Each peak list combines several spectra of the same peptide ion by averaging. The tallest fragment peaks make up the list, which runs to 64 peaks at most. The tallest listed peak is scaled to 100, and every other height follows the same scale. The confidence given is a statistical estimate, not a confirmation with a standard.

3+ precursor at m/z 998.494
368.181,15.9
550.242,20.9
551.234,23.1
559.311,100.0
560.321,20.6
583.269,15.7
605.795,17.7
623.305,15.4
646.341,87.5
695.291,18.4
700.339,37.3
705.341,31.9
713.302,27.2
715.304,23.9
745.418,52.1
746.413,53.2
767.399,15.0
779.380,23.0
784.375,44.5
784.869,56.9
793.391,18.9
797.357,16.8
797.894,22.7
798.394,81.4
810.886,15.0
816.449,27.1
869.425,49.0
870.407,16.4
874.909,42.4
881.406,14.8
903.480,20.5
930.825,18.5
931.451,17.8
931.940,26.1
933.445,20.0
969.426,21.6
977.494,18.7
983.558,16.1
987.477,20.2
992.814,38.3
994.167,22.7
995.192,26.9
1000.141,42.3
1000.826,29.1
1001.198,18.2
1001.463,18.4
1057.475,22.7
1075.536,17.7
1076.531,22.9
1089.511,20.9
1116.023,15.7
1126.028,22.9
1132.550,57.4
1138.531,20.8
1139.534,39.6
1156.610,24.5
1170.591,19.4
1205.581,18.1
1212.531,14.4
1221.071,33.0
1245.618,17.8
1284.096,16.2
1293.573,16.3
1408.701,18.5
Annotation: y5 at 559.311, y6 at 646.341, b8 at 798.394, y12 at 1132.550, y7 at 745.418, b9 at 869.425, y22-NH3++ at 1139.534, prec-NH3+++ at 992.814, y8 at 816.449, y11 isotope at 1076.531, y15++ at 797.894, b11 at 1057.475, y21-H2O++ at 1089.511, y5 isotope at 560.321, y9 at 903.480, b12 at 1170.591, y14 at 1408.701, y10-NH3 at 1001.463, y13 at 1245.618, y11 at 1075.536, y13++ at 623.305
Best match: IAVEN[Deamidated]GNVAGMIQTWYLGGDSAVSPSTVR, 80% or IAVENGN[Deamidated]VAGMIQTWYLGGDSAVSPSTVR, 15%
The fragments leave the site open.

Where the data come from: The biological material was derived from Zea mays. MS/MS fragmentation: CID.